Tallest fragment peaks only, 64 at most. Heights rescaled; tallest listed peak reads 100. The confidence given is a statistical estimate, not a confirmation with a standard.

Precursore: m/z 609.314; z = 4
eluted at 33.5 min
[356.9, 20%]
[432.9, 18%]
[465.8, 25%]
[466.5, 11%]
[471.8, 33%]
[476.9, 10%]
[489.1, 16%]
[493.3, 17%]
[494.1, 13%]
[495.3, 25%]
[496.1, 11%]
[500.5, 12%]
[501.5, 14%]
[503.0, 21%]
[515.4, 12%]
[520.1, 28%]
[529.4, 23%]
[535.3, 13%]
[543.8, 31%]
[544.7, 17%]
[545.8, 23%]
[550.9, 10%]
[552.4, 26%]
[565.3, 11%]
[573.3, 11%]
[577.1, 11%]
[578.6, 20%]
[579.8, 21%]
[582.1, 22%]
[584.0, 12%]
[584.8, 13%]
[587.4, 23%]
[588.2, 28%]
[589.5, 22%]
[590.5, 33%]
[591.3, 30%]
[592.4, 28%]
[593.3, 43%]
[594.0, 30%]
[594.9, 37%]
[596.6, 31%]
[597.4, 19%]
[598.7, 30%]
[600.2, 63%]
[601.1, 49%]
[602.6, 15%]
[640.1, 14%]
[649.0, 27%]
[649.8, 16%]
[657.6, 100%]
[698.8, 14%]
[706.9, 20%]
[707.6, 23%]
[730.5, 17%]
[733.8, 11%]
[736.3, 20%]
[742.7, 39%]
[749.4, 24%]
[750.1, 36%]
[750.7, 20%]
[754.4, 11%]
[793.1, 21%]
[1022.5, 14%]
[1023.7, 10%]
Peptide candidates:
  TQERDGYTAVQVSTGERRPQR, 0.99
Calculated mass: 2433.2109 Da; Share of listed intensity explained: 21%; Backbone bonds with an ion: 7 of 20; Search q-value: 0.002; Taxon: Acidithiobacillus caldus
Peak identities:
471.8 y12+++
515.4 b4
543.8 y9++
593.3 y10++
657.6 y11++
706.9 y12++
742.7 y13++
793.1 y14++
1022.5 b9

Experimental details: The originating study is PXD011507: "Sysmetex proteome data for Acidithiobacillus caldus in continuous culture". Organism of origin: Acidithiobacillus caldus. Sample conditions: strain: DSM 8584; genome: GCF_000175575.2; setting: axenic continuous culture, 38 °C; medium: Mackintosh basal salt medium with 5 mM potassium tetrathionate, pH 2.0. Enzyme used for proteolysis: trypsin. Recorded with CID fragmentation (instrument: LTQ Orbitrap Elite). The fragment scans are low resolution (about ±0.5 m/z).